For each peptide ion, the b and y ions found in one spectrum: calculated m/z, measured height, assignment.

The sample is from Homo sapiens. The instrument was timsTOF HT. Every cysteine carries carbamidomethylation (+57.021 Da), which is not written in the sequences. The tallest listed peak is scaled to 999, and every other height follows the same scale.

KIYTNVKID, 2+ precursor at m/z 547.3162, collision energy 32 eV
242.186 / 963 <b2>;
375.224 / 999 <y3>;
588.335 / 782 <y5>;
689.383 / 210 <y6>;
719.409 / 485 <b6>;
847.504 / 181 <b7>;
852.446 / 268 <y7>

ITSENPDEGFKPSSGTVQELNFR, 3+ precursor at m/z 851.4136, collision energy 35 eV
215.139 / 540 <b2>;
403.711 / 377 <y6^2>;
431.214 / 189 <b4>;
436.230 / 148 <y3>;
453.246 / 237 <y7^2>;
503.769 / 318 <y8^2>;
545.257 / 462 <b5>;
549.314 / 363 <y4>;
667.839 / 300 <y12^2>;
678.357 / 340 <y5>;
701.828 / 644 <b13^2>;
731.886 / 474 <y13^2>;
745.344 / 263 <b14^2>;
757.336 / 200 <b7>;
773.855 / 255 <b15^2>;
805.420 / 185 <y14^2>;
806.416 / 270 <y6>;
833.931 / 174 <y15^2>;
886.379 / 278 <b8>;
898.452 / 326 <y16^2>;
905.484 / 92 <y7>;
937.942 / 366 <b18^2>;
943.400 / 163 <b9>;
955.966 / 518 <y17^2>;
1002.463 / 204 <b19^2>;
1004.492 / 621 <y18^2>;
1006.532 / 107 <y8>;
1059.005 / 115 <b20^2>;
1061.514 / 278 <y19^2>;
1063.553 / 170 <y9>;
1090.469 / 255 <b10>;
1126.035 / 170 <y20^2>;
1150.585 / 141 <y10>;
1169.551 / 999 <y21^2>;
1189.561 / 344 <b22^2>;
1218.564 / 259 <b11>;
1220.075 / 285 <y22^2>;
1334.670 / 152 <y12>;
1647.750 / 229 <b16>

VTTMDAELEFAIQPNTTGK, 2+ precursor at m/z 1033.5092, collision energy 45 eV
302.171 / 627 <b3>;
617.325 / 651 <y6>;
619.276 / 627 <b6>;
745.384 / 743 <y7>;
748.318 / 801 <b7>;
858.468 / 302 <y8>;
861.402 / 999 <b8>;
929.505 / 848 <y9>;
990.445 / 453 <b9>;
1076.573 / 476 <y10>;
1137.513 / 616 <b10>;
1205.616 / 709 <y11>;
1208.550 / 500 <b11>;
1318.700 / 441 <y12>;
1449.693 / 488 <b13>

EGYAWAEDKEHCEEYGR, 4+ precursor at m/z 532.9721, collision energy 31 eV
395.204 / 117 <y3>;
475.693 / 449 <y7^2>;
524.246 / 505 <y4>;
540.214 / 332 <y8^2>;
604.262 / 356 <y9^2>;
653.289 / 425 <y5>;
661.775 / 550 <y10^2>;
726.296 / 263 <y11^2>;
761.815 / 999 <y12^2>;
813.320 / 534 <y6>;
854.855 / 307 <y13^2>;
950.378 / 170 <y7>;
1079.421 / 186 <y8>

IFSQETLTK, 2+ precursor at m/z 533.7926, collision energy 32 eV
248.160 / 124 <y2>;
261.160 / 743 <b2>;
348.192 / 251 <b3>;
361.245 / 564 <y3>;
462.292 / 698 <y4>;
476.250 / 216 <b4>;
591.335 / 497 <y5>;
706.341 / 318 <b6>;
719.393 / 357 <y6>;
806.425 / 537 <y7>;
920.472 / 120 <b8>;
953.494 / 999 <y8>

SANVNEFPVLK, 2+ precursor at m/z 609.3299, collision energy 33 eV
273.119 / 999 <b3>;
372.188 / 364 <b4>;
456.318 / 394 <y4>;
603.386 / 552 <y5>;
732.429 / 529 <y6>;
762.342 / 400 <b7>;
846.472 / 229 <y7>;
945.540 / 429 <y8>

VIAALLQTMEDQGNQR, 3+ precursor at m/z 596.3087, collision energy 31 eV
284.197 / 267 <b3>;
355.234 / 999 <b4>;
417.220 / 458 <y3>;
474.242 / 299 <y4>;
581.402 / 235 <b6>;
603.762 / 439 <y10^2>;
709.461 / 598 <b7>;
717.327 / 439 <y6>;
810.508 / 439 <b8>;
846.370 / 204 <y7>;
977.411 / 738 <y8>;
1078.458 / 318 <y9>;
1206.517 / 267 <y10>

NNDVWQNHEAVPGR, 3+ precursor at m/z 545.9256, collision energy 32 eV
229.093 / 308 <b2>;
232.140 / 466 <y2>;
329.193 / 999 <y3>;
344.120 / 122 <b3>;
383.204 / 254 <y7^2>;
428.262 / 795 <y4>;
440.225 / 466 <y8^2>;
499.299 / 354 <y5>;
504.254 / 595 <y9^2>;
597.294 / 953 <y10^2>;
628.341 / 584 <y6>;
646.828 / 311 <y11^2>;
704.342 / 691 <y12^2>;
761.363 / 165 <y13^2>;
765.400 / 261 <y7>;
879.443 / 247 <y8>;
1007.502 / 197 <y9>;
1193.581 / 215 <y10>

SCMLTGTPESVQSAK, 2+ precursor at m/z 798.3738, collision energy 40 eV
248.070 / 462 <b2>;
379.110 / 999 <b3>;
433.241 / 520 <y4>;
492.194 / 537 <b4>;
593.242 / 806 <b5>;
650.264 / 630 <b6>;
748.384 / 260 <y7>;
751.311 / 386 <b7>;
845.436 / 663 <y8>;
946.484 / 218 <y9>;
1003.505 / 663 <y10>;
1104.553 / 512 <y11>;
1217.637 / 361 <y12>

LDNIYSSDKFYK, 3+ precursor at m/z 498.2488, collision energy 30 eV
229.118 / 999 <b2>;
293.173 / 720 <y4^2>;
310.176 / 274 <y2>;
394.203 / 460 <y6^2>;
519.251 / 287 <y8^2>;
585.340 / 274 <y4>;
690.328 / 433 <y11^2>;
700.366 / 133 <y5>;
787.398 / 186 <y6>;
874.430 / 323 <y7>;
1037.494 / 195 <y8>